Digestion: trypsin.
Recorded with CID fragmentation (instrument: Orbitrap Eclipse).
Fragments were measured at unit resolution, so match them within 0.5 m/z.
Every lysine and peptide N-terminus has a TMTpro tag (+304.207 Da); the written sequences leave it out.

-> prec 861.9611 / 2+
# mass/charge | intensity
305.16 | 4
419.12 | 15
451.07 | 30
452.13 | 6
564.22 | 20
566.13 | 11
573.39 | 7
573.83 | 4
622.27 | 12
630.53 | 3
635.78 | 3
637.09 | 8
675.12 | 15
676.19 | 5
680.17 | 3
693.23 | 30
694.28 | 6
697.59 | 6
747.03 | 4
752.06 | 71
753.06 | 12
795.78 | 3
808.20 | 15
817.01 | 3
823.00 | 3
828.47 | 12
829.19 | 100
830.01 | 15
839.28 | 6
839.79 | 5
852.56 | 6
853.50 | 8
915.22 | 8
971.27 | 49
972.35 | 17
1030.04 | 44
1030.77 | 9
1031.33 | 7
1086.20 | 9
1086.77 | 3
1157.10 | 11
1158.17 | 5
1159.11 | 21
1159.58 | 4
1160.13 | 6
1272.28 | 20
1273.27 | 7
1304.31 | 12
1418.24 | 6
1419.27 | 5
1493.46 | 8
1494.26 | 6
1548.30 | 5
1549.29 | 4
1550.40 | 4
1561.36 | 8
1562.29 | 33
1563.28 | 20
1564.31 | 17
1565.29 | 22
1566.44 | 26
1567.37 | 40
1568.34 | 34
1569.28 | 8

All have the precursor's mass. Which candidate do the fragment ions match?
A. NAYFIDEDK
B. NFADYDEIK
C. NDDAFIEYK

The peptide is NFADYDEIK (B).

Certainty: almost certain
Fragment matches: 419.12: b1+; 451.07: y1+; 452.13: y1+ isotope; 564.22: y2+; 566.13: b2+; 637.09: b3+; 675.12: y3-H2O+; 693.23: y3+; 694.28: y3+ isotope; 752.06: b4+; 753.06: b4+ isotope; 808.20: y4+; 915.22: b5+; 971.27: y5+; 972.35: y5+ isotope; 1030.04: b6+; 1086.20: y6+; 1159.11: b7+; 1272.28: b8+; 1273.27: b8+ isotope; 1304.31: y8+